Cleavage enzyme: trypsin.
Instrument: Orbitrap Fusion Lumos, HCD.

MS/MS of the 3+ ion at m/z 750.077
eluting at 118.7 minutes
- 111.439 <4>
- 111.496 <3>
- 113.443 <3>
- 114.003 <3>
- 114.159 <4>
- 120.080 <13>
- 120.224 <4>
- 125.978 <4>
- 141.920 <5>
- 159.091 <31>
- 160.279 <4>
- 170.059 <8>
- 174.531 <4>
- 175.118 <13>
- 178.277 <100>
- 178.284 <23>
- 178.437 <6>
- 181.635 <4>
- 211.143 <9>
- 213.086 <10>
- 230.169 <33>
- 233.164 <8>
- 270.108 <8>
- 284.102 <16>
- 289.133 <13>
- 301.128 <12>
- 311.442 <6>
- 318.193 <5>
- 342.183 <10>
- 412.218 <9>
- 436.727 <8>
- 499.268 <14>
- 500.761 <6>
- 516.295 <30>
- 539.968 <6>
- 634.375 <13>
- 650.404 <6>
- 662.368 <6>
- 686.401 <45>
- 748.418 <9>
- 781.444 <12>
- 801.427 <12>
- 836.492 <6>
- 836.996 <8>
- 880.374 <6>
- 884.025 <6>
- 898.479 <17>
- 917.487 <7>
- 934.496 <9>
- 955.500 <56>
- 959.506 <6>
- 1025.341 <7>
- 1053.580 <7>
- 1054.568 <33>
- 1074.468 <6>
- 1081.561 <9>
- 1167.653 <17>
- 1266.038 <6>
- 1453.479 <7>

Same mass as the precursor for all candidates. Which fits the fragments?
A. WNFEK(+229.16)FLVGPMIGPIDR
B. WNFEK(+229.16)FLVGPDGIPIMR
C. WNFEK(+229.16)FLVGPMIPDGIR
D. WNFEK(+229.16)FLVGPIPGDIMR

Best fit: B

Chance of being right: 99%
Annotation: imm F at 120.080 | imm W at 159.091 | y1 at 175.118 | internal-IP at 211.143 | internal-PD at 213.086 | tag ion at 230.169 | internal-GPD at 270.108 | b2-NH3 at 284.102 | y2-NH3 at 289.133 | b2 at 301.128 | internal-PIM at 342.183 | y4-NH3 at 499.268 | y4 at 516.295 | internal-FEK(+229.16) at 634.375 | y6 at 686.401 | internal-NFEK(+229.16) at 748.418 | internal-FEK(+229.16)F at 781.444 | y7 at 801.427 | y13^2 at 836.492 | y13^2 13C at 836.996 | y8 at 898.479 | b5 at 934.496 | y9 at 955.500 | y10 at 1054.568 | b6 at 1081.561 | y11 at 1167.653